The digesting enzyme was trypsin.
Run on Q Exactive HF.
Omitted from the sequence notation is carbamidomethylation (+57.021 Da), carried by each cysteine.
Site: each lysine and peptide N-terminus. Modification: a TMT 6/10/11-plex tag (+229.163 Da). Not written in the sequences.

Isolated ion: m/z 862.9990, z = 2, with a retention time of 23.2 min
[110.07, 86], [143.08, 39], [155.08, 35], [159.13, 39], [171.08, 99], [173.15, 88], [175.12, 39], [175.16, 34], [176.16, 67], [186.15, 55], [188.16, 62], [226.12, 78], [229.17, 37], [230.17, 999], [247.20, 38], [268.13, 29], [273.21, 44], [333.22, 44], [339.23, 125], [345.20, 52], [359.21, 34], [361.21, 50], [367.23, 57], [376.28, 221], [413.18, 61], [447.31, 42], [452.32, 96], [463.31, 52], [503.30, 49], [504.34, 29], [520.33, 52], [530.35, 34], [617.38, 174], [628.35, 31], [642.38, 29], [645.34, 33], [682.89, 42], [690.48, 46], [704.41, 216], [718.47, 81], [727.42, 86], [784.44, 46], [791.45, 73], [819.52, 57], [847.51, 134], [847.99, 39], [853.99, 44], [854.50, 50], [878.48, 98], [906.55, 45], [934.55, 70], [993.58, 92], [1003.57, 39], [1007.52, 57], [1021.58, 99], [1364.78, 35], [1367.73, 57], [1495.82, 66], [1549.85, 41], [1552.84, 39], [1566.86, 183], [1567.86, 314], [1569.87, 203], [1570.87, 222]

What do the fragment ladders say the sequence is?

Precursor neutral mass is 1723.983 Da (m/z 862.9990, charge state 2+).

y ladder from the C-terminus, baseline water + proton = 19.018:
y1 376.28: +357.26 = K(+229.16)
y2 463.31: +87.03 = S
y3 520.33: +57.02 = G
y5 704.41: +184.08 = a mass that would fit P + S
y6 791.45: +87.04 = S
y7 878.48: +87.03 = S
y8 1007.52: +129.04 = E
y9 1364.78: +357.26 = K(+229.16)
The gap from the last y ion to the whole peptide (MH+) is 360.21, which corresponds to M with the terminal +229.16

b series, N-terminal residue first, counted from a proton (1.007):
b1 361.21: +360.20 = M with the terminal +229.16
b2 718.47: +357.26 = K(+229.16)
b3 847.51: +129.04 = E
b4 934.55: +87.04 = S
b5 1021.58: +87.03 = S

Reading, N- to C-terminus: MKESS<gap 184.08>GSK (unresolved stretches are given as masses).

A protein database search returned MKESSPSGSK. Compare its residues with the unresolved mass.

PS accounts for the 184.08 gap (calc. 184.085).
Calculated mass 1723.975 Da; observed 1723.983 Da.

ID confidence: almost certain
Interpreted peaks:
230.17: cleaved tag
376.28: y1
704.41: y5
847.51: b3
1021.58: b5
878.48: y7
993.58: a5
718.47: b2
791.45: y6
934.55: b4
819.52: a3
1007.52: y8
520.33: y3
463.31: y2
361.21: b1
854.50: precursor-H2O²⁺ M+1
503.30: y3-NH3
690.48: a2
906.55: a4
333.22: a1
853.99: precursor-H2O²⁺
682.89: y9²⁺
1003.57: b5-H2O
1364.78: y9